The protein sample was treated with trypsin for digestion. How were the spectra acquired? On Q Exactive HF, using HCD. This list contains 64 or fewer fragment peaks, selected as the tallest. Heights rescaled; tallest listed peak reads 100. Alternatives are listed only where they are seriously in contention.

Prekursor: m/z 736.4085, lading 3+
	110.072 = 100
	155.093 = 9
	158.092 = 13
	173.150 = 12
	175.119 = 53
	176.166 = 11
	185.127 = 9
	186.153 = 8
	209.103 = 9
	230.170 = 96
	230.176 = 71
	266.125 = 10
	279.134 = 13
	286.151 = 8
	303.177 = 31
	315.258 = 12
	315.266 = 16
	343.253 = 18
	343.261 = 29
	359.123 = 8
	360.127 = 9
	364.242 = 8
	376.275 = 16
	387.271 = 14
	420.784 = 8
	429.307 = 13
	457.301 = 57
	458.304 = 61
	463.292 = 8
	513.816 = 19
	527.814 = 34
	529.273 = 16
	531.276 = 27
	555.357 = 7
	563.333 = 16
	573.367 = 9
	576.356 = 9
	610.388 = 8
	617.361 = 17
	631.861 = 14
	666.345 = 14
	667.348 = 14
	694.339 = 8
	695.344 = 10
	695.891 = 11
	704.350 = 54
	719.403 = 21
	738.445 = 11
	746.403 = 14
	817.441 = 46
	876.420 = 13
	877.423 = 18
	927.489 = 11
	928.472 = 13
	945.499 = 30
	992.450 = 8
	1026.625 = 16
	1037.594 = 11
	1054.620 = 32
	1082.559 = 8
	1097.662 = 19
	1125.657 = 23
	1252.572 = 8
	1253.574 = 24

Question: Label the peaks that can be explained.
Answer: 110.072 (immonium H); 230.170 (whole tag); 175.119 (y1); 817.441 (y7); 527.814 (b7²⁺); 1054.620 (b7); 945.499 (y8); 1125.657 (b8); 1097.662 (a8); 617.361 (y5); 1026.625 (a7); 563.333 (b8²⁺); 746.403 (y6); 387.271 (y3); 631.861 (b9²⁺); 158.092 (y1-NH3); 928.472 (y8-NH3); 1037.594 (b7-NH3); 738.445 (b4-NH3); 695.891 (b10²⁺); 927.489 (y8-H2O); 463.292 (b6²⁺); 610.388 (b3-NH3); 1082.559 (y9)

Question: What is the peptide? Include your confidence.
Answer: (tmt)-RLQQLGEAHQAETEVLR, probability 0.99